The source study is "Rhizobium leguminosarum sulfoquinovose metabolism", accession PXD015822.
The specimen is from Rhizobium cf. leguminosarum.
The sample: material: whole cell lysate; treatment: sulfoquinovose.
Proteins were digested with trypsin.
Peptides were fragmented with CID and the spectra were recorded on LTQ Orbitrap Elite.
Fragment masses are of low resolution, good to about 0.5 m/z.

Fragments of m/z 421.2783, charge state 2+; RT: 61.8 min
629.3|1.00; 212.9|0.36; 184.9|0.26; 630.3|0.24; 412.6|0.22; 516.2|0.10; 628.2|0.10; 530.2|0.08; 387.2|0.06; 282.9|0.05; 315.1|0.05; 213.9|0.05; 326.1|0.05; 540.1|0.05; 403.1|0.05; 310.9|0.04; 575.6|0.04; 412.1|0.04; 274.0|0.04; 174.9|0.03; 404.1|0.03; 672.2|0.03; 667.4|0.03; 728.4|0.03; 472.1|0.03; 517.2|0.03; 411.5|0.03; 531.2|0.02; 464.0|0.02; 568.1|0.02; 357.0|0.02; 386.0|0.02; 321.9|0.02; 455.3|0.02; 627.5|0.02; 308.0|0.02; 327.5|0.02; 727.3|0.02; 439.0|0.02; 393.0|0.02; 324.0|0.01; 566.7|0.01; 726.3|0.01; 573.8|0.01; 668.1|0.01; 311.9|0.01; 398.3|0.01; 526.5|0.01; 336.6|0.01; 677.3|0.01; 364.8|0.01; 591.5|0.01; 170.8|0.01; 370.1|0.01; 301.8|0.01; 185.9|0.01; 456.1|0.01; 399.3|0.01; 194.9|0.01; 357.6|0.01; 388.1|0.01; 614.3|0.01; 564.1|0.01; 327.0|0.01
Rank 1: LVIELVR [0.50] or LVLELVR [0.50]
The I/L forms fit the peaks equally well.
What each peak is for the leading candidate: {"174.9": "y1+", "184.9": "a2+", "212.9": "b2+", "274.0": "y2+", "315.1": "y5++", "326.1": "b3+", "387.2": "y3+", "388.1": "y3+ isotope", "516.2": "y4+", "517.2": "y4+ isotope", "568.1": "b5+", "629.3": "y5+", "630.3": "y5+ isotope", "667.4": "b6+", "728.4": "y6+"}